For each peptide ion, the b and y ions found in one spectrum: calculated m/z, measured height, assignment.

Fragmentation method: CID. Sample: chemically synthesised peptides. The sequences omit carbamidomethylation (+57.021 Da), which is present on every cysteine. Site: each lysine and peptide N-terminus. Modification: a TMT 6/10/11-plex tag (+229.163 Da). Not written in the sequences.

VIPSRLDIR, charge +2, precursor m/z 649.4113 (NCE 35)
288.203 56 y2
329.239 2 b1
442.323 3 b2
505.813 3 b7(2+)
562.355 3 b8(2+)
626.407 2 b4
782.509 1 b5
856.500 3 y7
895.593 1 b6
969.584 2 y8
1010.620 100 b7
1123.704 3 b8

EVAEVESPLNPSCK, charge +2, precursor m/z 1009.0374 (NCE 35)
359.213 11 b1
376.276 6 y1
458.281 13 b2
529.318 20 b3
536.306 7 y2
623.338 4 y3
630.826 5 y9(2+)
658.361 54 b4
720.391 100 y4
757.429 47 b5
834.434 27 y5
886.472 71 b6
947.518 5 y6
973.504 65 b7
1044.571 73 y7
1070.557 2 b8
1131.603 62 y8
1183.641 18 b9
1260.646 47 y9
1297.684 49 b10
1359.714 32 y10
1481.769 3 b12
1488.757 9 y11
1559.794 16 y12
1641.799 2 b13
1658.862 8 y13

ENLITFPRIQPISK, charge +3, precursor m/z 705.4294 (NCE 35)
337.226 3 y4(2+)
359.213 17 b1
376.276 14 y1
463.308 29 y2
473.256 23 b2
576.392 9 y3
584.374 37 y8(2+)
586.340 49 b3
600.851 29 b8(2+)
657.393 3 b9(2+)
657.908 17 y9(2+)
673.445 89 y4
699.424 34 b4
721.422 17 b10(2+)
764.974 34 y11(2+)
800.472 26 b5
801.503 17 y5
821.516 17 y12(2+)
826.490 6 b12(2+)
870.006 11 b13(2+)
878.538 100 y13(2+)
914.587 17 y6
947.540 29 b6
1167.741 3 y8
1415.857 3 y10

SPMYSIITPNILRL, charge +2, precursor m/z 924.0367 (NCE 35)
317.202 21 b1
401.287 3 y3
414.255 3 b2
514.371 1 y4
545.295 13 b3
651.893 3 y11(2+)
708.359 24 b4
725.467 37 y6
765.939 6 y13(2+)
795.391 35 b5
826.515 38 y7
858.489 100 b13(2+)
908.475 26 b6
939.599 31 y8
1021.559 31 b7
1052.683 18 y9
1122.607 38 b8
1139.715 34 y10
1302.778 16 y11
1333.702 3 b10
1433.818 4 y12
1446.786 4 b11
1530.871 76 y13
1559.870 1 b12

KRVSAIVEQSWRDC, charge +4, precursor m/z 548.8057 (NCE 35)
179.048 2 y1
294.075 4 y2
310.548 1 b4(3+)
318.632 2 y4(2+)
334.227 2 b5(3+)
362.148 2 y5(2+)
372.268 6 b2(2+)
404.945 32 b7(3+)
426.177 4 y6(2+)
447.959 87 b8(3+)
450.177 12 y3
490.698 100 y7(2+)
500.837 8 b5(2+)
519.656 14 b10(3+)
535.932 3 y13(3+)
540.232 39 y8(2+)
557.379 26 b6(2+)
581.682 2 b11(3+)
606.913 22 b7(2+)
633.716 18 b12(3+)
636.256 21 y4
671.435 49 b8(2+)
723.288 34 y5
725.343 6 y12(2+)
735.464 16 b9(2+)
778.980 7 b10(2+)
851.346 11 y6
980.389 3 y7

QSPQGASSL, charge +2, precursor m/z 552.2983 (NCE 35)
219.134 15 y2
306.166 44 y3
358.229 6 b1
377.203 3 y4
434.225 18 y5
445.261 13 b2
659.336 10 y7
670.372 15 b4
727.394 6 b5
746.368 5 y8
798.431 100 b6
885.463 33 b7
972.495 1 b8

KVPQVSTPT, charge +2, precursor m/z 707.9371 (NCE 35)
217.118 6 y2
318.166 2 y3
456.308 20 b4(2+)
505.842 29 b5(2+)
549.358 50 b6(2+)
587.428 11 b1
599.882 100 b7(2+)
648.408 3 b8(2+)
686.497 25 b2
729.378 5 y7
828.446 2 y8
911.608 5 b4
1010.676 9 b5
1097.708 7 b6
1198.756 20 b7

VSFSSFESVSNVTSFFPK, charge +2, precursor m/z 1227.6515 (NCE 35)
376.276 12 y1
416.271 7 b2
473.328 100 y2
563.339 10 b3
620.397 31 y3
650.371 15 b4
737.403 17 b5
767.465 14 y4
854.497 28 y5
884.472 14 b6
902.970 1 y14(2+)
955.545 36 y6
1013.514 45 b7
1054.613 12 y7
1100.546 35 b8
1168.656 12 y8
1199.615 40 b9
1255.688 42 y9
1286.647 13 b10
1354.757 9 y10
1400.690 19 b11
1441.789 24 y11
1499.758 31 b12
1570.831 11 y12
1600.806 13 b13
1687.838 8 b14
1717.900 7 y13
1804.932 8 y14
1834.906 13 b15
1891.964 5 y15
1981.974 45 b16

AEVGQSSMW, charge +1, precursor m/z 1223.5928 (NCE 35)
430.250 26 b2
529.318 24 b3
586.340 13 b4
695.282 1 y6
714.398 44 b5
794.350 2 y7
801.430 34 b6
888.462 58 b7
923.393 7 y8
1019.503 100 b8